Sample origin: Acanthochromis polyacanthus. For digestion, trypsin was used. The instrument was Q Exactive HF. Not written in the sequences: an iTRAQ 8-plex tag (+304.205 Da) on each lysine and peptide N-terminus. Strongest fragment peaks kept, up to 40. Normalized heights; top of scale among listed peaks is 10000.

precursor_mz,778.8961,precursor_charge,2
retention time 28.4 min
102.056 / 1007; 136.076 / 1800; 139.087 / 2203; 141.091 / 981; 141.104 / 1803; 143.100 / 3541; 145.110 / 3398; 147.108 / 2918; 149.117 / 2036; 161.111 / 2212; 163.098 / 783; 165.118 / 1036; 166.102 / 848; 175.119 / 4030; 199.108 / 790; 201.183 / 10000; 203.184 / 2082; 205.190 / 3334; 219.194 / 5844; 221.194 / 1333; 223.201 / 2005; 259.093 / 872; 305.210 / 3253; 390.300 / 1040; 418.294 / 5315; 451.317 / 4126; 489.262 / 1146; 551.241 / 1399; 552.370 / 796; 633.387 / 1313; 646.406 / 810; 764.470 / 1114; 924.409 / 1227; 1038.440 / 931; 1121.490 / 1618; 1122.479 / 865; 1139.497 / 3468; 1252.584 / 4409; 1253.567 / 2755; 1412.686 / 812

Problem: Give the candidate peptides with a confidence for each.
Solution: {"LTNFPEMMNR": "99%"}

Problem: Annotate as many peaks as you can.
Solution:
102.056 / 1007 E immonium; 136.076 / 1800 ?; 139.087 / 2203 ?; 141.091 / 981 ?; 141.104 / 1803 ?; 143.100 / 3541 ?; 145.110 / 3398 ?; 147.108 / 2918 ?; 149.117 / 2036 ?; 161.111 / 2212 ?; 163.098 / 783 ?; 165.118 / 1036 ?; 166.102 / 848 ?; 175.119 / 4030 y1; 199.108 / 790 ?; 201.183 / 10000 ?; 203.184 / 2082 ?; 205.190 / 3334 ?; 219.194 / 5844 ?; 221.194 / 1333 ?; 223.201 / 2005 ?; 259.093 / 872 ?; 305.210 / 3253 whole tag; 390.300 / 1040 a1; 418.294 / 5315 b1; 451.317 / 4126 ?; 489.262 / 1146 ?; 551.241 / 1399 y4; 552.370 / 796 ?; 633.387 / 1313 b3; 646.406 / 810 ?; 764.470 / 1114 ?; 924.409 / 1227 y7; 1038.440 / 931 y8; 1121.490 / 1618 y9-H2O; 1122.479 / 865 y9-NH3; 1139.497 / 3468 y9; 1252.584 / 4409 ?; 1253.567 / 2755 ?; 1412.686 / 812 ?

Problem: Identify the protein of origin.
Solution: COP9 signalosome complex subunit 2 (A0A3Q1G331), residues 82 to 91 (not unique: other genes encoding it, 1).

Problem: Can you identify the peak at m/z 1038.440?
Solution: m/z 1038.440 is labelled y8, which refers to the last 8 residues (NFPEMMNR), charge 1+.

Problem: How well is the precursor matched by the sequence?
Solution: The calculated m/z comes out at 778.8970, for an error of -1.1 ppm.